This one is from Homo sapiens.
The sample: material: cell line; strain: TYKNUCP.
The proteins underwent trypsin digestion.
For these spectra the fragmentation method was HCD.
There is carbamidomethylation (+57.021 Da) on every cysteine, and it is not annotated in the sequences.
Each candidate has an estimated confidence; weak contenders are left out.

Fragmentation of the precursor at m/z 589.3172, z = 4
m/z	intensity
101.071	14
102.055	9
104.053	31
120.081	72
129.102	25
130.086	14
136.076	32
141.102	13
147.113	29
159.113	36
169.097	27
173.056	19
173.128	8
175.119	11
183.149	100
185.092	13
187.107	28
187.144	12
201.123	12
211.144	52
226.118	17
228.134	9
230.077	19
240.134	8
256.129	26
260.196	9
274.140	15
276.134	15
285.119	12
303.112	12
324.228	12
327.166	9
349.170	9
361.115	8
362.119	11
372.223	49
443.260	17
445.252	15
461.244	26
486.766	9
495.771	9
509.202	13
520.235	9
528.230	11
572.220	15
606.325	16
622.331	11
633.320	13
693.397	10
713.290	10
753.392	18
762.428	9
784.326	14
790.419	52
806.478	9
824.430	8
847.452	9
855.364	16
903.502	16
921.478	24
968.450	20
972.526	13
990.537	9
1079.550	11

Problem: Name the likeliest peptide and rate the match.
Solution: [Acetyl]-AAPRPSPAISVSVSAPAFYAPQK
Reliability: 0.99
Also possible: -

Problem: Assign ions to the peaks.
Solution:
120.081 → F immonium
790.419 → b8
372.223 → y3
136.076 → Y immonium
147.113 → y1
461.244 → y8++
256.129 → internal-SPA
129.102 → y1-H2O
921.478 → y8
753.392 → y6
443.260 → y4
606.325 → y5
903.502 → b9
274.140 → internal-SVS
101.071 → Q immonium
130.086 → y1-NH3
972.526 → b10-H2O
185.092 → b2
622.331 → b6
1079.550 → y10
762.428 → a8
990.537 → b10
486.766 → b10-H2O++
327.166 → internal-SAPA
495.771 → b10++
240.134 → internal-APA
824.430 → y7

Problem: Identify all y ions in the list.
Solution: y1, y3, y4, y5, y6, y7, y8 and y10.

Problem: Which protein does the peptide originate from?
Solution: Zyxin (ZYX, Q15942), residues 2 to 24.